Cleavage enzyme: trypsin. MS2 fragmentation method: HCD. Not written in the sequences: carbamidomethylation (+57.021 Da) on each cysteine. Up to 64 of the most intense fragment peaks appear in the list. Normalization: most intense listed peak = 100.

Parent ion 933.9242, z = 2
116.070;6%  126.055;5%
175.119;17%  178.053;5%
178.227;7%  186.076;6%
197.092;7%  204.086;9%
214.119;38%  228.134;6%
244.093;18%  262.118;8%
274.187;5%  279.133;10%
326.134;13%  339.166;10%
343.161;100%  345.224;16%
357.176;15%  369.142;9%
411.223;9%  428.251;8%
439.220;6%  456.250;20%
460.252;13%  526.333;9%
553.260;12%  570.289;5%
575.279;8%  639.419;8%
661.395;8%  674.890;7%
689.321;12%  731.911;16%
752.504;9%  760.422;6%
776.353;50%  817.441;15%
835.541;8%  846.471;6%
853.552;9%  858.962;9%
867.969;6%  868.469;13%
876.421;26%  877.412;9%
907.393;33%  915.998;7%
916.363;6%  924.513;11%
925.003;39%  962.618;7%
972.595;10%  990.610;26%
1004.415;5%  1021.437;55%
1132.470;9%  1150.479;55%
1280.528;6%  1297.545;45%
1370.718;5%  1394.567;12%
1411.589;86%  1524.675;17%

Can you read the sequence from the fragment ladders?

The precursor's neutral mass is 1865.834 Da, given m/z 933.9242 and charge 2+.

Start at 19.018 (water plus a proton) and follow the y series from the C-terminus:
y1 175.119: +156.101 = R
y2 274.187: +99.068 = V
y3 345.224: +71.037 = A
y4 460.252: +115.028 = D
y5 575.279: +115.027 = D
y6 689.321: +114.042 = N
y7 776.353: +87.032 = S
y8 907.393: +131.040 = M
y9 1021.437: +114.044 = N
y10 1150.479: +129.042 = E
y11 1297.545: +147.066 = F
y12 1411.589: +114.044 = N
y13 1524.675: +113.086 = L/I
From: last y ion; to: whole peptide (MH+); difference: 342.17 = a gap that could be R + W

b ladder, read from the N-terminal end, beginning with a proton (1.007):
b2 214.119: +213.112 = a gap that could be G + R, or N + V
b3 343.161: +129.042 = E
b4 456.250: +113.089 = L/I
b5 570.289: +114.039 = N

That gives {213.112}ELNFENMSNDDAVR; these steps do not settle the rest. L = Leu or Ile.

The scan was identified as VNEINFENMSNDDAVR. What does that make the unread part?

VN weighs 213.111, for the gap of 213.112.
Peptide mass: 1865.821 Da (calculated).

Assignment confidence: 90%
Matched peaks: 175.119 [y1], 197.092 [b2-NH3], 214.119 [b2], 228.134 [internal IN], 244.093 [internal NE], 262.118 [internal NF], 274.187 [y2], 326.134 [b3-NH3], 339.166 [internal NEI-H2O], 343.161 [b3], 345.224 [y3], 357.176 [internal NEI], 428.251 [a4], 439.220 [b4-NH3], 456.250 [b4], 460.252 [y4], 553.260 [b5-NH3], 570.289 [b5], 575.279 [y5], 689.321 [y6], 776.353 [y7], 907.393 [y8], 1004.415 [y9-NH3], 1021.437 [y9], 1132.470 [y10-H2O], 1150.479 [y10], 1280.528 [y11-NH3], 1297.545 [y11], 1394.567 [y12-NH3], 1411.589 [y12], 1524.675 [y13]